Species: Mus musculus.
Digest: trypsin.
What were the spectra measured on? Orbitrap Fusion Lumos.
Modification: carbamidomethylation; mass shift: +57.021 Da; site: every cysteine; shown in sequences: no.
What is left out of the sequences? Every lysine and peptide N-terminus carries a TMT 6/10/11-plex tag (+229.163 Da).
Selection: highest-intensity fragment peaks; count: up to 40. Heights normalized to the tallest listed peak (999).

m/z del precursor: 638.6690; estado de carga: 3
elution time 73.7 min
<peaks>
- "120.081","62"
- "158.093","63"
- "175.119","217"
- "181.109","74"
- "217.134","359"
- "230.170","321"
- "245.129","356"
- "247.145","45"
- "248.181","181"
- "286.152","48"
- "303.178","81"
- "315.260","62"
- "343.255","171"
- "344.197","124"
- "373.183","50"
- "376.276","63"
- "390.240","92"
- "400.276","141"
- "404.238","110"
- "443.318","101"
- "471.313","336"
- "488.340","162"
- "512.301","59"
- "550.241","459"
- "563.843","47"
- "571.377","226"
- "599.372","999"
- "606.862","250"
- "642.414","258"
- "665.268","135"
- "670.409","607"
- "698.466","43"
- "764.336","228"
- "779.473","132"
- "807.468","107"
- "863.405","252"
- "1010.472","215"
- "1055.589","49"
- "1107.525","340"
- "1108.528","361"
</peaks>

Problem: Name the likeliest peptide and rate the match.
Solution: LGAQAHPFVVDCSQR
How sure: 0.99
Not ruled out: none

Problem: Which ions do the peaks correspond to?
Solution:
b4	599.372
b5	670.409
y4	550.241
y9 isotope	1108.528
int. PF-CO	217.134
int. PF	245.129
y9	1107.525
b3	471.313
tag ion	230.170
a5	642.414
y7	863.405
y6	764.336
a4	571.377
y1	175.119
y8	1010.472
b1	343.255
b2	400.276
y5	665.268
a6	779.473
int. PFV	344.197
b6++	404.238
b6	807.468
a3	443.318
y2	303.178
y1-NH3	158.093
imm F	120.081
a1	315.260
y3-NH3	373.183
y2-NH3	286.152
int. FV	247.145

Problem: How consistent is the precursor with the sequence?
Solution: The error is +3.7 ppm, given a calculated m/z of 638.6666.